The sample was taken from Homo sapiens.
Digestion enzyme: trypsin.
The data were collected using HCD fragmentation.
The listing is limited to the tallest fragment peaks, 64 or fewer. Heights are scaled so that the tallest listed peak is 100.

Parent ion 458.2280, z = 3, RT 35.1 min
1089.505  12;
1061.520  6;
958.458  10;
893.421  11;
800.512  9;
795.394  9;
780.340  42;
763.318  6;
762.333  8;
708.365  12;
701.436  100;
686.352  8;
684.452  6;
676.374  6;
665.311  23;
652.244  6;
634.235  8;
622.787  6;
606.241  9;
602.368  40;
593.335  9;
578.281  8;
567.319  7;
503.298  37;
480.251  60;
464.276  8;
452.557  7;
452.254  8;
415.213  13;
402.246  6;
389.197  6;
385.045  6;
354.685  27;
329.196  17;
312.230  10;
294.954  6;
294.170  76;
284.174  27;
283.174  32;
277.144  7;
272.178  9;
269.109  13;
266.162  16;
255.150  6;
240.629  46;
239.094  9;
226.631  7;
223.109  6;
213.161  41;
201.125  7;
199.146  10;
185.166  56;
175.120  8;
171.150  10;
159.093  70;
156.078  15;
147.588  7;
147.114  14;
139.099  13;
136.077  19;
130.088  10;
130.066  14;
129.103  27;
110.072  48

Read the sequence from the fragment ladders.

The neutral mass of the precursor (m/z 458.2280, 3+) is 1371.662 Da.

The y series is read from the C-terminus and starts from water plus a proton (19.018):
y1 147.114: +128.096 = K
y2 284.174: +137.060 = H
y3 415.213: +131.039 = M
y4 578.281: +163.068 = Y
y5 665.311: +87.030 = S
y6 780.340: +115.029 = a mass that would fit D
y7 893.421: +113.081 = L/I
Remainder from the last y ion to MH+: 479.25 = a gap, not read here

b ladder, starting at 1.007 for a proton, read from the N-terminus:
b2 294.170: +293.163 = a gap that fits H + R (order open)
b3 480.251: +186.081 = W
b4 593.335: +113.084 = L/I
b5 708.365: +115.030 = a mass that would fit D
b6 795.394: +87.029 = S
b7 958.458: +163.064 = Y
b8 1089.505: +131.047 = M
From the final b ion to the whole peptide (MH+ minus water): 265.15 = a gap that fits H + K (order open)

These steps get as far as [293.163 Da]WL[115.030 Da]SYMHK, leaving the gaps open. L = Leu or Ile.

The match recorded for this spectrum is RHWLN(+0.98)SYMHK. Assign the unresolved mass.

The gap of 293.163 is RH, calculated 293.160.
The gap of 115.030 is N(+0.98), calculated 115.027.
Peptide mass: 1371.651 Da (calculated).

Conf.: confident
Annotation: 110.072 (imm. H) | 129.103 (y1-H2O) | 130.088 (y1-NH3) | 136.077 (imm. Y) | 147.114 (y1) | 147.588 (b2²⁺) | 159.093 (imm. W) | 240.629 (b3²⁺) | 266.162 (y2-H2O) | 269.109 (int MH) | 277.144 (b2-NH3) | 284.174 (y2) | 294.170 (b2) | 354.685 (b5²⁺) | 389.197 (b6-H2O²⁺) | 415.213 (y3) | 452.254 (a3) | 452.557 (prec-NH3³⁺) | 480.251 (b3) | 578.281 (y4) | 593.335 (b4) | 665.311 (y5) | 708.365 (b5) | 762.333 (y6-H2O) | 763.318 (y6-NH3) | 780.340 (y6) | 795.394 (b6) | 893.421 (y7) | 958.458 (b7) | 1089.505 (b8)